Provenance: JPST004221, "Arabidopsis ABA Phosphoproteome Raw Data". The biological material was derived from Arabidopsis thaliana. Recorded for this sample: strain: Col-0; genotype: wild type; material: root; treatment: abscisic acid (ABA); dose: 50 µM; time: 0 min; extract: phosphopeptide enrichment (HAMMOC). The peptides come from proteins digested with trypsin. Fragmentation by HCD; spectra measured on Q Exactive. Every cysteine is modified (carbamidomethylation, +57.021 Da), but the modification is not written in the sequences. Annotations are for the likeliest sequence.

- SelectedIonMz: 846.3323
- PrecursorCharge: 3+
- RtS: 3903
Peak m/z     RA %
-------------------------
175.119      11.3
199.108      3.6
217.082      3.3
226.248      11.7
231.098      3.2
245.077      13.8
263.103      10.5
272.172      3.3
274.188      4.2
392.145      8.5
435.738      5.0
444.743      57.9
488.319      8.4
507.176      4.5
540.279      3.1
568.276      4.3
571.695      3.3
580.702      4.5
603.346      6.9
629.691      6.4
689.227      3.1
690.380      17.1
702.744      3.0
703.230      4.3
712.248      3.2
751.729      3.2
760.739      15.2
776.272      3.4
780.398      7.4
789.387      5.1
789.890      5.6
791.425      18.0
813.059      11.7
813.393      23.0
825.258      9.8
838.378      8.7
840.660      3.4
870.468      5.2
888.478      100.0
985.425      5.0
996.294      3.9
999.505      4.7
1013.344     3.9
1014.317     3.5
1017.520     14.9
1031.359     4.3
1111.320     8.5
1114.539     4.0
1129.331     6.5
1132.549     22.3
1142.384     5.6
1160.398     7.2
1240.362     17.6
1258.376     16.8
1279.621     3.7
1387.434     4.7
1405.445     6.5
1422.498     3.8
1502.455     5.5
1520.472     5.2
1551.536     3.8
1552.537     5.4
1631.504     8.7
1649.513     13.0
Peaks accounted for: {"175.119": "y1 +R", "274.188": "y2 +V", "488.319": "y4 +TL", "603.346": "y5 +D", "690.380": "y6 +S", "791.425": "y7 +T", "888.478": "y8 +P", "444.743": "y8²⁺", "1017.520": "y9 +E", "1132.549": "y10 +D", "1279.621": "y11 +F", "1129.331": "b9", "1258.376": "b10 +E", "629.691": "b10²⁺", "1405.445": "b11 +F", "703.230": "b11²⁺", "1520.472": "b12 +D", "760.739": "b12²⁺", "1649.513": "b13 +E", "825.258": "b13²⁺", "870.468": "y8-H2O", "435.738": "y8-H2O²⁺", "999.505": "y9-H2O", "1114.539": "y10-H2O", "996.294": "b8-H2O", "1031.359": "b9-H3PO4", "1111.320": "b9-H2O", "1160.398": "b10-H3PO4", "1240.362": "b10-H2O", "580.702": "b10-H3PO4²⁺", "1387.434": "b11-H2O", "1422.498": "b12-H3PO4", "1502.455": "b12-H2O", "751.729": "b12-H2O²⁺", "1551.536": "b13-H3PO4", "1631.504": "b13-H2O", "776.272": "b13-H3PO4²⁺", "231.098": "a2", "840.660": "precursor-NH3³⁺", "199.108": "internal-PT", "217.082": "internal-ES", "245.077": "internal-DE", "263.103": "internal-FD", "392.145": "internal-DEF", "507.176": "internal-DDEF", "1552.537": "b13-H3PO4 M+1"}
Best hit: EESRDS[+79.9663]DDDEFDEPTSDTLVR
Posterior probability: 55%
Close rivals: EES[+79.9663]RDSDDDEFDEPTSDTLVR (confidence 45%)
Observed mass: 2535.975 Da